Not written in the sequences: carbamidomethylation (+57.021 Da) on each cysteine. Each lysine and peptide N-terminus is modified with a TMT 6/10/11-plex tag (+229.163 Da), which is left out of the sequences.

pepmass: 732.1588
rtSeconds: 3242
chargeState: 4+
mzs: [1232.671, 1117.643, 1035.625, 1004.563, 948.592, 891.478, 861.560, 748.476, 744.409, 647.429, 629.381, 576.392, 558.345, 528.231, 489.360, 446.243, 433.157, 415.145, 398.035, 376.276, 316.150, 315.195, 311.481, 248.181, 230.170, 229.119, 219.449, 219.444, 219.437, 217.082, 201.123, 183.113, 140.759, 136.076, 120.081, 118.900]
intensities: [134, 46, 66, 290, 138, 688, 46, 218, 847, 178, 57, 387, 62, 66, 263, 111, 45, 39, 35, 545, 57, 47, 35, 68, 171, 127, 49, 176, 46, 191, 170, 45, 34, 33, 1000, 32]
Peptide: LGSAADFLLDISETDLSSLTASIK (firm, 99%)
Modified residues: only the fixed ones; Backbone bonds with an ion: 15 of 23; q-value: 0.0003; Protein's organism: Homo sapiens; Measured neutral mass: 2924.606 Da
Labelled peaks: 120.08 = F immonium; 183.11 = int(IS-H2O); 201.12 = int(IS); 217.08 = int(SE); 229.12 = int(LD); 230.17 = tag ion; 316.15 = int(DIS); 376.28 = y1; 433.16 = int(SETD); 489.36 = y2; 558.35 = b4; 576.39 = y3; 629.38 = b5; 647.43 = y4; 744.41 = b6; 748.48 = y5; 861.56 = y6; 891.48 = b7; 948.59 = y7; 1004.56 = b8; 1035.63 = y8; 1117.64 = b9; 1232.67 = b10

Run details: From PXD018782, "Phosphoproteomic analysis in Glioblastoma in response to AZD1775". The sample was prepared from Homo sapiens. Cleavage enzyme: trypsin. Fragmentation = HCD.